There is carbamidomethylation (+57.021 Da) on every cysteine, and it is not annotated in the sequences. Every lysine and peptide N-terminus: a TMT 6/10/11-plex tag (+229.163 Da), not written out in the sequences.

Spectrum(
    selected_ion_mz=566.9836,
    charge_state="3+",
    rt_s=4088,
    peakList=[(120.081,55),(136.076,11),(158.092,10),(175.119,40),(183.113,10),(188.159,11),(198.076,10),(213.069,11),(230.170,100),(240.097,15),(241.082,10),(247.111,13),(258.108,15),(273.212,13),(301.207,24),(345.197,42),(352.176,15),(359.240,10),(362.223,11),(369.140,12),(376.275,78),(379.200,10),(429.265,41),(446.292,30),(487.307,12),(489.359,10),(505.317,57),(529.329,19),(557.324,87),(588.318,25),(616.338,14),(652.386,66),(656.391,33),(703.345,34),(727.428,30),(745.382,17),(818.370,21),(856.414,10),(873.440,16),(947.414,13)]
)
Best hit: AQQVAVQEQEIAR
ID confidence: 99%
Also possible: none found
Mods: only the fixed ones
Molecular formula: C69[13C]4H124N21[15N]O24
Calculated monoisotopic mass: 1697.9263 Da
Matched intensity: 44%
Bond coverage: 10 of 12
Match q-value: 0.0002
Organism: Homo sapiens
Precursor neutral mass: 1697.929 Da
Residues whose order the peaks leave open: Q9-E10, I11-A12
Peak assignments: y1-NH3 158.09, y1 175.12, intact tag 230.17, a1 273.21, b1 301.21, y3 359.24, b2 429.27, a3 529.33, b3 557.32, y5 616.34, b4 656.39, b5 727.43, y6 745.38, y7-NH3 856.41, y7 873.44

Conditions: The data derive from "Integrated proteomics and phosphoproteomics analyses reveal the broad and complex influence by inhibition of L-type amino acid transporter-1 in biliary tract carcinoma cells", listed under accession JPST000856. Organism: Homo sapiens. Experimental condition: strain: KKU-100; material: biliary tract cancer cells; extract: whole proteome. Enzyme: trypsin. Measured on Q Exactive.